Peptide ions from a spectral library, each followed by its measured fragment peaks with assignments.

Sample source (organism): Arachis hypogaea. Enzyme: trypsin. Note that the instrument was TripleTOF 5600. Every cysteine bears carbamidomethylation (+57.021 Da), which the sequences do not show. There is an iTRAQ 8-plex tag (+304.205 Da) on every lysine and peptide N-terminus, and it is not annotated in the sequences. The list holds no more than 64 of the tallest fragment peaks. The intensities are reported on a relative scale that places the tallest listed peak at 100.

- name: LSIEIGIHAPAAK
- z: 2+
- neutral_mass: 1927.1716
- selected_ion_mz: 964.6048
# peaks
	110.07 ... 21 <immonium H>
	143.10 ... 39
	145.10 ... 23
	163.11 ... 32
	169.10 ... 15 <internal AP>
	201.18 ... 21
	201.19 ... 38
	203.19 ... 21
	204.08 ... 15
	205.19 ... 18
	219.19 ... 77
	259.09 ... 18
	305.20 ... 15
	305.23 ... 15
	390.30 ... 15 <a1>
	418.29 ... 53 <b1>
	418.31 ... 50
	451.31 ... 32
	451.32 ... 44 <y1>
	451.33 ... 18
	487.31 ... 15 <b2-H2O>
	505.33 ... 50 <b2>
	522.35 ... 25 <y2>
	600.39 ... 16 <b3-H2O>
	618.41 ... 29 <b3>
	663.36 ... 15
	689.43 ... 18
	690.42 ... 74
	690.45 ... 100 <y4>
	690.47 ... 27
	747.45 ... 29 <b4>
	747.47 ... 41
	748.45 ... 45
	761.46 ... 29
	761.48 ... 35 <y5>
	761.50 ... 29
	855.49 ... 20
	856.01 ... 23
	860.52 ... 44
	860.56 ... 44
	898.51 ... 15
	898.54 ... 56 <y6>
	917.54 ... 44
	917.57 ... 32 <b6>
	920.48 ... 17
	955.58 ... 29 <p-H2O²⁺>
	1002.63 ... 23
	1011.58 ... 27
	1030.63 ... 46 <b7>
	1030.67 ... 38
	1068.59 ... 26
	1068.65 ... 44 <y8>
	1097.56 ... 17
	1167.68 ... 23
	1167.72 ... 51 <b8>
	1181.74 ... 23 <y9>
	1238.73 ... 47 <b9>
	1238.80 ... 15
	1293.65 ... 19
	1310.70 ... 17
	1310.80 ... 20 <y10>
	1311.75 ... 20
	1423.87 ... 15 <y11>
	1705.99 ... 22
END
Est. probability: 99%

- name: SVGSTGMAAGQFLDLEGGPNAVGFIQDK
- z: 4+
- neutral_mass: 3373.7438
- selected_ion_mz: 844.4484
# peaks
	143.10 ... 24
	186.09 ... 19
	191.11 ... 15
	201.12 ... 20
	201.18 ... 52
	212.10 ... 35 <internal GGP>
	219.19 ... 44
	229.12 ... 15
	255.09 ... 28
	305.21 ... 22
	392.24 ... 36 <b1>
	397.18 ... 28
	451.29 ... 16
	451.31 ... 100 <y1>
	451.34 ... 19
	473.30 ... 15 <b2-H2O>
	491.31 ... 33 <b2>
	508.22 ... 21
	548.33 ... 26 <b3>
	566.33 ... 21
	566.36 ... 51 <y2>
	635.36 ... 17 <b4>
	647.31 ... 19
	676.38 ... 20
	677.36 ... 35
	694.39 ... 72 <y3>
	694.42 ... 17
	695.41 ... 19
	699.84 ... 28
	736.40 ... 22
	775.42 ... 21 <b6-H2O>
	793.42 ... 62
	793.45 ... 72 <b6>
	794.41 ... 17
	807.46 ... 22
	807.48 ... 34 <y4>
	807.50 ... 26
	896.48 ... 16 <a7>
	924.44 ... 23
	924.46 ... 52
	924.47 ... 21 <b7>
	924.49 ... 40
	954.52 ... 17
	954.58 ... 18
	995.48 ... 29
	995.50 ... 33
	995.51 ... 61 <b8>
	995.54 ... 44
	1011.54 ... 100
	1011.58 ... 39 <y6>
	1012.60 ... 34
	1066.54 ... 55 <b9>
	1066.57 ... 34
	1110.60 ... 19
	1110.65 ... 18 <y7>
	1123.56 ... 39 <b10>
	1181.68 ... 15 <y8>
	1251.59 ... 30
	1251.64 ... 21 <b11>
	1251.67 ... 18
	1392.77 ... 15 <y10>
	1399.70 ... 24
	1506.80 ... 16 <y12>
	2532.45 ... 15
END
Est. probability: 99%